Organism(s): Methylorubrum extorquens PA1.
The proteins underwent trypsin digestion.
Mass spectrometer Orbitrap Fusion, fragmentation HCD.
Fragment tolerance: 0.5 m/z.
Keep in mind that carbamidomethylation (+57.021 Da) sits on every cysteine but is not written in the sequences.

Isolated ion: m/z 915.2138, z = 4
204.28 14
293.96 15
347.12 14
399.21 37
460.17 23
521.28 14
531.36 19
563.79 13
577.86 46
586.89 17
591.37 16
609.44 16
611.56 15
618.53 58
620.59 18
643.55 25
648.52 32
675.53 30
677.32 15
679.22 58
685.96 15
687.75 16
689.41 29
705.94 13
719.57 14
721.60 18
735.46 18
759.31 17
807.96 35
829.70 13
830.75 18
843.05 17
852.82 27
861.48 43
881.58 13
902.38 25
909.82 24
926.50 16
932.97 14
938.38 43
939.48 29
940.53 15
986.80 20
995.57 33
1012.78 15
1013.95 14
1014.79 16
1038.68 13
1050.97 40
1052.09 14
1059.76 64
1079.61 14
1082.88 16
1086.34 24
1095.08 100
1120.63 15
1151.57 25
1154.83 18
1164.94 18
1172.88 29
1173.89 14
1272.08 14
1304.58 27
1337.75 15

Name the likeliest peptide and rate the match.
GEYLKGGGVPTLIAIAQDASGNAHDLGLSYASANGGGR, confident

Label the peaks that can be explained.
y5 = 460.17 | y6 = 531.36 | b12²⁺ = 586.89 | b5 = 591.37 | y7 = 618.53 | b13²⁺ = 643.55 | b6 = 648.52 | b14²⁺ = 679.22 | y8 = 689.41 | y26³⁺ = 829.70 | y17²⁺ = 830.75 | b9 = 861.48 | y20²⁺ = 938.38 | y21-H2O²⁺ = 986.80 | y21²⁺ = 995.57 | b11 or y22²⁺ = 1059.76 | y23-H2O²⁺ = 1086.34 | y23²⁺ = 1095.08 | y24²⁺ = 1151.57 | b12-H2O = 1154.83 | b12 = 1172.88 | b12 M+1 = 1173.89 | y14 = 1337.75

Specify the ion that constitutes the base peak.
m/z 1095.08 is due to y23²⁺, that is, the last 23 residues (AQDASGNAHDLGLSYASANGGGR), charge 2+.

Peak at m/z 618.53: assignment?
You are looking at y7 at m/z 618.53, which corresponds to the last 7 residues (SANGGGR), charge 1+.

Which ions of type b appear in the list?
b5, b6, b9, b12, b13 and b14.

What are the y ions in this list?
y5, y6, y7, y8, y14, y17, y20, y21, y23, y24 and y26.